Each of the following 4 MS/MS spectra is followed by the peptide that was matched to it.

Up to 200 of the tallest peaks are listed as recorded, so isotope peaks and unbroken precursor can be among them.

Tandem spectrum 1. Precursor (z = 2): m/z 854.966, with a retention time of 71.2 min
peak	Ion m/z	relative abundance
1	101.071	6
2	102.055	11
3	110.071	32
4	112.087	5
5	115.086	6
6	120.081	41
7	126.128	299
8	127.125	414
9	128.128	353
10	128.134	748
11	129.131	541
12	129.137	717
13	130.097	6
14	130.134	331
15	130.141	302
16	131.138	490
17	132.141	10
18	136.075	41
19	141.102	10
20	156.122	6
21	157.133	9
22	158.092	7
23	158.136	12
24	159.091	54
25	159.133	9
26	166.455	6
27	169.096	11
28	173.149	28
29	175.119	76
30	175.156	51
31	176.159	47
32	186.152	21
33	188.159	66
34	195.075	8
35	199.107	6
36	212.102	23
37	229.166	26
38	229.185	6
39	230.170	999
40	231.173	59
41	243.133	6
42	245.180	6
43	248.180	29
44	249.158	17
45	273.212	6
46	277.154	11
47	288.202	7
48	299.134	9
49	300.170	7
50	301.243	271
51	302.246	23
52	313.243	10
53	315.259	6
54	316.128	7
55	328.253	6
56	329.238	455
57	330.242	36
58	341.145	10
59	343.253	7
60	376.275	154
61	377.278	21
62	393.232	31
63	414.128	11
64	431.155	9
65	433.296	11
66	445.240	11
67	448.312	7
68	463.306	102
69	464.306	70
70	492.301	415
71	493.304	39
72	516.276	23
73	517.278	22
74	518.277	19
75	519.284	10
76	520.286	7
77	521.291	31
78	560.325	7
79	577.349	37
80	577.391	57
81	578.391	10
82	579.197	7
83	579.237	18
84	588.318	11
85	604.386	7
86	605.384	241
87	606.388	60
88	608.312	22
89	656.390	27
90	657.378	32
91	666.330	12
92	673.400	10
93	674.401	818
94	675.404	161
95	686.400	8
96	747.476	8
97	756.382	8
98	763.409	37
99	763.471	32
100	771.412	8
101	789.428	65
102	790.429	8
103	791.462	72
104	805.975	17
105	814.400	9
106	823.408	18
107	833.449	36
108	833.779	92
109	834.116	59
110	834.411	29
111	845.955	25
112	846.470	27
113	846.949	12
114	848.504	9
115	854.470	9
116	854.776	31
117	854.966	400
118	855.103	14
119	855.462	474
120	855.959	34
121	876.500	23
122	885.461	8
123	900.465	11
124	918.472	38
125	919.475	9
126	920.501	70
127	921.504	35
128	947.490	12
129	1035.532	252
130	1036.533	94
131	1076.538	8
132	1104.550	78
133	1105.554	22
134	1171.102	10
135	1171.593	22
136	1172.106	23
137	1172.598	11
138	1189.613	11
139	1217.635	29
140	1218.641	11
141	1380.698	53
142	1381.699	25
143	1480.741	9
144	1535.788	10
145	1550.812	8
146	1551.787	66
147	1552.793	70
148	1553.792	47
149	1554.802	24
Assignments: y1 (376.275) | y2 (463.306) | y3 (577.349) | y4 (674.401) | y5 (789.428) | y6 (918.472) | y7 (1104.550) | y8 (1217.635) | y9 (1380.698) | b1 (329.238) | b2 (492.301) | b3 (605.384) | b4 (791.462) | b5 (920.501) | b6 (1035.532) | y3-NH3 (560.325) | y4-H2O (656.390) | y4-NH3 (657.378) | y5-H2O (771.412) | y6-H2O (900.465) | a1 (301.243) | a3 (577.391) | a4 (763.471) | prec-H2O++ (845.955) | prec++ (854.966) | PN internal (212.102) | YL-CO internal (249.158) | YL internal (277.154) | PNS internal (299.134) | LW internal (300.170) | WE internal (316.128) | WED internal (431.155) | imm. E (102.055) | imm. Y (136.075) | imm. W (159.091) | cleaved tag (230.170) | tag reporter (126.128) | tag reporter (127.125) | tag reporter (128.128) | tag reporter (128.134) | tag reporter (129.131) | tag reporter (129.137) | tag reporter (130.134) | tag reporter (130.141) | tag reporter (131.138) | tag reporter 13C (132.141) | cleaved tag 13C (231.173) | a1 13C (302.246) | b1 13C (330.242) | y1 13C (377.278) | b2 13C (493.304) | a3 13C (578.391) | b3 13C (606.388) | y4 13C (675.404) | y5 13C (790.429) | prec++ 13C (855.462) | prec++ 13C2 (855.959) | y6 13C (919.475) | b5 13C (921.504) | b6 13C (1036.533) | y7 13C (1105.554) | y8 13C (1218.641) | y9 13C (1381.699)
Peptide candidates: {"(tmt)-VYLWEDPNSK(tmt)": "99%"}

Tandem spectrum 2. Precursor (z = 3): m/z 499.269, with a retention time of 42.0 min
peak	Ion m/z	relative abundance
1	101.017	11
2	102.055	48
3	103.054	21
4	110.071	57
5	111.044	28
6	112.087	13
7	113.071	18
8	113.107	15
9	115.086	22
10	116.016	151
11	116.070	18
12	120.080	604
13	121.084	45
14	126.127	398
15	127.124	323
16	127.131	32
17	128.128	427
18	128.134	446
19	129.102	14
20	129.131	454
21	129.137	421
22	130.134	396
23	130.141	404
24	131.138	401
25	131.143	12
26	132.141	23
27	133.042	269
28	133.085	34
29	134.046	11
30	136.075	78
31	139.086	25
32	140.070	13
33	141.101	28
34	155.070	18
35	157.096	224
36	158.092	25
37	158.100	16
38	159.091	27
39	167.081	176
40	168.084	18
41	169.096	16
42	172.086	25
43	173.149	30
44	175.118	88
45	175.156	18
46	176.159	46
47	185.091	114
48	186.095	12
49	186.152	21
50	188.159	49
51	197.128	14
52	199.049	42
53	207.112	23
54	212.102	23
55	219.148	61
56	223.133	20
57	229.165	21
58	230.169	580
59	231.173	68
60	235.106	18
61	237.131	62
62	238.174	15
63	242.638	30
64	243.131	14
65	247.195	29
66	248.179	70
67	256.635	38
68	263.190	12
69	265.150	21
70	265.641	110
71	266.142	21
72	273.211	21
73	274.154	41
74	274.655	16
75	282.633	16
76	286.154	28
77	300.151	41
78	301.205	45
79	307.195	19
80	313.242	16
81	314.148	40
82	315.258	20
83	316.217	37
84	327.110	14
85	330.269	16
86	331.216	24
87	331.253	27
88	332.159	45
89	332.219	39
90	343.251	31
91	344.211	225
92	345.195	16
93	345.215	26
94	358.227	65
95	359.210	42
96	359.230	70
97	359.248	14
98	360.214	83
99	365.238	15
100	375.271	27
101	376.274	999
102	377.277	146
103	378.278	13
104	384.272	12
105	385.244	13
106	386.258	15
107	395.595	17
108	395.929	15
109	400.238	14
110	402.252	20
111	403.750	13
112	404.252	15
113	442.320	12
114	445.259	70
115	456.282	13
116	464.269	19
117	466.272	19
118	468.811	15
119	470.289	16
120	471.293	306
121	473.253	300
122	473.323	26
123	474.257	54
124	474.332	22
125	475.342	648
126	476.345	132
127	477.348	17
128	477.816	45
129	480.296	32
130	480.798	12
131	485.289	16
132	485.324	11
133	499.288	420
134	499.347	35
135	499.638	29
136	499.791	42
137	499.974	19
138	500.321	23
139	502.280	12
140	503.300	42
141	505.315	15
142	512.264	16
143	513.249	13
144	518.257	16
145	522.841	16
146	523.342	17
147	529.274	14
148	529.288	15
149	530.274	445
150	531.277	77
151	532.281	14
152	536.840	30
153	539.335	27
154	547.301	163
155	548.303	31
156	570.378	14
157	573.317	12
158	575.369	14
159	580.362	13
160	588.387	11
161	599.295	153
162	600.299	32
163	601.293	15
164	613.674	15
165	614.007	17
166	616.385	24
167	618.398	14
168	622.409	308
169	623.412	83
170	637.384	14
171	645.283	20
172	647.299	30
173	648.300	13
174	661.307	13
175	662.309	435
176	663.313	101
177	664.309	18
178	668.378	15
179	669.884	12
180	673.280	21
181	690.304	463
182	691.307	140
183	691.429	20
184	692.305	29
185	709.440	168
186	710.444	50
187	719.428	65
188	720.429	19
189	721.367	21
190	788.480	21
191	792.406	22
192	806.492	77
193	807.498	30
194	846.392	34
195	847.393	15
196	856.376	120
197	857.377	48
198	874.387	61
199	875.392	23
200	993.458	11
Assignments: y1 (376.274) | y2 (475.342) | y2++ (238.174) | y3 (622.409) | y4 (709.440) | y5 (806.492) | y5++ (403.750) | b1 (344.211) | b2 (473.253) | b3 (530.274) | b4 (690.304) | b6 (874.387) | y1-NH3 (359.248) | y4-H2O (691.429) | y5-H2O (788.480) | b3-H2O (512.264) | b3-NH3 (513.249) | b4-NH3 (673.280) | b6-H2O (856.376) | a1 (316.217) | a2 (445.259) | a3 (502.280) | a4 (662.309) | a6 (846.392) | PS-CO internal (157.096) | PS-H2O internal (167.081) | PS internal (185.091) | SF-CO internal (207.112) | SF internal (235.106) | PSF-H2O internal (314.148) | PSF internal (332.159) | imm. E (102.055) | imm. F (120.080) | imm. C(cam) (133.042) | cleaved tag (230.169) | tag reporter (126.127) | tag reporter (127.124) | tag reporter (127.131) | tag reporter (128.128) | tag reporter (128.134) | tag reporter (129.131) | tag reporter (129.137) | tag reporter (130.134) | tag reporter (130.141) | tag reporter (131.138) | tag reporter (131.143) | imm. F 13C (121.084) | tag reporter 13C (132.141) | imm. C(cam) 13C (134.046) | PS-CO internal 13C (158.100) | PS-H2O internal 13C (168.084) | PS internal 13C (186.095) | cleaved tag 13C (231.173) | b1 13C (345.215) | y1 13C (377.277) | y1 13C2 (378.278) | b2 13C (474.257) | y2 13C (476.345) | y2 13C2 (477.348) | b3 13C (531.277) | b3 13C2 (532.281) | y3 13C (623.412) | a4 13C (663.313) | b4 13C (691.307) | b4 13C2 (692.305) | y4 13C (710.444) | y5 13C (807.498) | a6 13C (847.393) | b6-H2O 13C (857.377) | b6 13C (875.392)
Peptide candidates: {"(tmt)-NEGC(cam)PSFVK(tmt)": "99%"}

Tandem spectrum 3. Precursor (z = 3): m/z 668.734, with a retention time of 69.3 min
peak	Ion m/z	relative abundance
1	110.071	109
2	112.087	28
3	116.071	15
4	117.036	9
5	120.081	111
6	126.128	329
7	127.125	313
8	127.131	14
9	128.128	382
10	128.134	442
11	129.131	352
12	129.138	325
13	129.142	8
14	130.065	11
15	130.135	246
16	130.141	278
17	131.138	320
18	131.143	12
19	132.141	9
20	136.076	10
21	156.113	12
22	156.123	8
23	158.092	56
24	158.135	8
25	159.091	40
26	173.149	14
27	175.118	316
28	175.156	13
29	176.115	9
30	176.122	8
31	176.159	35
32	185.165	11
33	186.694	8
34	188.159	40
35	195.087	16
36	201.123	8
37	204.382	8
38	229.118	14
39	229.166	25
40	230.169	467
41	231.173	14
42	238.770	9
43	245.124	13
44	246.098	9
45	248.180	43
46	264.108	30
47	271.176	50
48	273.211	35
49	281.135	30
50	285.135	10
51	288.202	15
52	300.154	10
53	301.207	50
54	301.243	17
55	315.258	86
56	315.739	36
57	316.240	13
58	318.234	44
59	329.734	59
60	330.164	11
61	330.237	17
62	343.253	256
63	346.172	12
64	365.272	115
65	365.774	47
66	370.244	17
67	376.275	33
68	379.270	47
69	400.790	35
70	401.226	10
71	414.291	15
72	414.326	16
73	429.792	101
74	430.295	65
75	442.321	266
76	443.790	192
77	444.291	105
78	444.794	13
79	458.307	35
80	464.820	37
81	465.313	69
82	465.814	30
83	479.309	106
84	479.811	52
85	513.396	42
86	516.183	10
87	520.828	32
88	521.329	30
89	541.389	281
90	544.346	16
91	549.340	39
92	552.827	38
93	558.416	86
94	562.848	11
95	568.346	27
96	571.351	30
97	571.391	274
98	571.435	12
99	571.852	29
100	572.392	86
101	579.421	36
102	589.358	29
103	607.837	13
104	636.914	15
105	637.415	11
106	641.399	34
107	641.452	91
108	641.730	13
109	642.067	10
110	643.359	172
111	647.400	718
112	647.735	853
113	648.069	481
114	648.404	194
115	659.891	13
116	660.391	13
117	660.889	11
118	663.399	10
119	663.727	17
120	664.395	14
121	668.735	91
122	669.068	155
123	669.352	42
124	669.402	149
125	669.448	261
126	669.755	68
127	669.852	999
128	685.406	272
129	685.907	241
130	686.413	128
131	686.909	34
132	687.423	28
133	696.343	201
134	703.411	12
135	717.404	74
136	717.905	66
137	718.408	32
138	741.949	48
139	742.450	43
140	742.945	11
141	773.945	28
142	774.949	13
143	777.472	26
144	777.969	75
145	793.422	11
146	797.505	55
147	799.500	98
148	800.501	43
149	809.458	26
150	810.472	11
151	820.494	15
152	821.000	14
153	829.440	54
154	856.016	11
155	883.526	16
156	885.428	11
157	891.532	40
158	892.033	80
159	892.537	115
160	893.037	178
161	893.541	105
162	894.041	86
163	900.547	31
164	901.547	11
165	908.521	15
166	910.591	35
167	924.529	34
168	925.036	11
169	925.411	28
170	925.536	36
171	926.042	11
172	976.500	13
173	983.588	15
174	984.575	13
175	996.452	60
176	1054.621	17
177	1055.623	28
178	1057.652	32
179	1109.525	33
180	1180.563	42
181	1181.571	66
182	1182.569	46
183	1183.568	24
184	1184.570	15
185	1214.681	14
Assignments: y1 (175.118) | y2 (288.202) | y4 (458.307) | y5 (571.391) | y7 (799.500) | y8 (900.547) | b1 (301.207) | b2++ (329.734) | b3++ (379.270) | b4++ (443.790) | b5++ (479.309) | b6++ (552.827) | b8++ (659.891) | b9++ (717.404) | b10++ (773.945) | b11++ (809.458) | y1-NH3 (158.092) | y2-NH3 (271.176) | y3-NH3 (370.244) | y8-NH3 (883.526) | y9-CH4SO (983.588) | y10-CH4SO (1054.621) | a1 (273.211) | prec-CH4SO+++ (647.400) | prec+++ (668.735) | VEA internal (300.154) | TLD internal (330.164) | imm. R-NH3 (112.087) | cleaved tag (230.169) | tag reporter (126.128) | tag reporter (127.125) | tag reporter (127.131) | tag reporter (128.128) | tag reporter (128.134) | tag reporter (129.131) | tag reporter (129.138) | tag reporter (129.142) | tag reporter (130.135) | tag reporter (130.141) | tag reporter (131.138) | tag reporter (131.143) | tag reporter 13C (132.141) | y1 13C (176.122) | cleaved tag 13C (231.173) | b2++ 13C (330.237) | b4++ 13C (444.291) | b4++ 13C2 (444.794) | b5++ 13C (479.811) | y5 13C (572.392) | prec-CH4SO+++ 13C (647.735) | prec-CH4SO+++ 13C2 (648.069) | prec-CH4SO+++ 13C3 (648.404) | b8++ 13C (660.391) | b8++ 13C2 (660.889) | prec+++ 13C (669.068) | prec+++ 13C2 (669.402) | b9++ 13C (717.905) | b9++ 13C2 (718.408) | y7 13C (800.501) | y8 13C (901.547)
Peptide candidates: {"(tmt)-AK(tmt)VEAM(ox)TLDLAVLR": "99%"}

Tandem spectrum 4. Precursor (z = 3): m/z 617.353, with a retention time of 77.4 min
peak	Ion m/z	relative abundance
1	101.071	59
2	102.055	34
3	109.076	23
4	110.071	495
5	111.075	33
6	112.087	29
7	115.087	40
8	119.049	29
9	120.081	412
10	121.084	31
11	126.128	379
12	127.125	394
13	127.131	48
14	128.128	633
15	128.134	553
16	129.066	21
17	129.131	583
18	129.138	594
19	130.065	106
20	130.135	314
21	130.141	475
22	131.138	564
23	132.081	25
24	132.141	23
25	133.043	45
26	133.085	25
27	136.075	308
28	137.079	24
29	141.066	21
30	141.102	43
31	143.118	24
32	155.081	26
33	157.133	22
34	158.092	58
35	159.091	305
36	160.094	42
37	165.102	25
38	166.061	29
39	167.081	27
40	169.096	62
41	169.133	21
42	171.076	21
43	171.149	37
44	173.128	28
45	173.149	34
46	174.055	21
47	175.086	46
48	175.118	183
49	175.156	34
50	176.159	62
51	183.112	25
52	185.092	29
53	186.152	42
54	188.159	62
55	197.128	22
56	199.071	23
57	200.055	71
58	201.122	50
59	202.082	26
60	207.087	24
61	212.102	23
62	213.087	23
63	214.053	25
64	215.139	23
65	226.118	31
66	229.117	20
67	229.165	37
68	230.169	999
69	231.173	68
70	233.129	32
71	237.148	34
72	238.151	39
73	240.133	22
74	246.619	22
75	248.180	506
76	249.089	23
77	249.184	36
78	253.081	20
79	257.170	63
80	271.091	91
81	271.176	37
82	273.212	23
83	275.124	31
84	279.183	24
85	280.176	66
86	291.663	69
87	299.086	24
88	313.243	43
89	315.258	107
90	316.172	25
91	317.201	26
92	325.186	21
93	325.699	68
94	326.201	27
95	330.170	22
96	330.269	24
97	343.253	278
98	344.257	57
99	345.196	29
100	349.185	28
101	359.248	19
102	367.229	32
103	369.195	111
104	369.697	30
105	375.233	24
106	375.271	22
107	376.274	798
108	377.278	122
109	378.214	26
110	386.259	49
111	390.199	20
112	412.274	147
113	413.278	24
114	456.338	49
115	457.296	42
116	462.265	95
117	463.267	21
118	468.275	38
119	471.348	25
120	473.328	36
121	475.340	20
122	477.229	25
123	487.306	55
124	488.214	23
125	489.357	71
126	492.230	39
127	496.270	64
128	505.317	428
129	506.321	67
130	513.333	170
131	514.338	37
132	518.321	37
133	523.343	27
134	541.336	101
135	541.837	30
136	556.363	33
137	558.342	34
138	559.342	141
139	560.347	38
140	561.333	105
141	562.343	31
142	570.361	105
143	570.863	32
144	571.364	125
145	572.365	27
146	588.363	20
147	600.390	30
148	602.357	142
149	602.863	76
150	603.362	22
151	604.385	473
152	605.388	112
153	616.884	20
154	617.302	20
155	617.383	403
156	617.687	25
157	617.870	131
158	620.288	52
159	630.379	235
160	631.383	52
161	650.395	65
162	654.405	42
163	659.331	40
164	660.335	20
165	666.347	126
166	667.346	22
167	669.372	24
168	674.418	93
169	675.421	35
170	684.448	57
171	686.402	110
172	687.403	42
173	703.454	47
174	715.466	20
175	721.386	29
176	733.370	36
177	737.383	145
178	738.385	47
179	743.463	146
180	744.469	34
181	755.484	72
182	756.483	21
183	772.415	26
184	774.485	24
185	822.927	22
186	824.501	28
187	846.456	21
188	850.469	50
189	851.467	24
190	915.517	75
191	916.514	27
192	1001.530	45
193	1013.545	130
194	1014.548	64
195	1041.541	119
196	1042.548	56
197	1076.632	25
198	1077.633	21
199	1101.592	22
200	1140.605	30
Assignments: y1 (376.274) | y2 (513.333) | y2++ (257.170) | y3 (650.395) | y3++ (325.699) | y4++ (375.233) | y5++ (468.275) | b1 (343.253) | b2 (456.338) | b3 (571.364) | b4 (684.448) | b5 (755.484) | b6 (915.517) | b7 (1101.592) | y1-NH3 (359.248) | a1 (315.258) | imm. H (110.071) | imm. C(cam) (133.043) | imm. W (159.091) | cleaved tag (230.169) | tag reporter (126.128) | tag reporter (127.125) | tag reporter (127.131) | tag reporter (128.128) | tag reporter (128.134) | tag reporter (129.131) | tag reporter (129.138) | tag reporter (130.135) | tag reporter (130.141) | tag reporter (131.138) | imm. H 13C (111.075) | tag reporter 13C (132.141) | imm. W 13C (160.094) | cleaved tag 13C (231.173) | y3++ 13C (326.201) | b1 13C (344.257) | y1 13C (377.278) | y2 13C (514.338) | b3 13C (572.365) | b5 13C (756.483) | b6 13C (916.514)
Peptide candidates: {"(tmt)-ILDIAC(cam)WVHHK(tmt)": "99%"}

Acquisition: The material is from Mus musculus. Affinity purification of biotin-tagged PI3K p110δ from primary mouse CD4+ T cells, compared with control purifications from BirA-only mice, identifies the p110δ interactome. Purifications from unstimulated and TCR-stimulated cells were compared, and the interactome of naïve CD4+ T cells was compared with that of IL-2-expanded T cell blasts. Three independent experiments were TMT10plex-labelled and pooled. The sample: material: CD4+ T cell blasts; extract: streptavidin affinity purification; mixed: p110δ-AviTag vs control pull-down, unstimulated vs TCR-stimulated. The protein sample was treated with trypsin for digestion. How were the spectra acquired? On Q Exactive Plus, using HCD.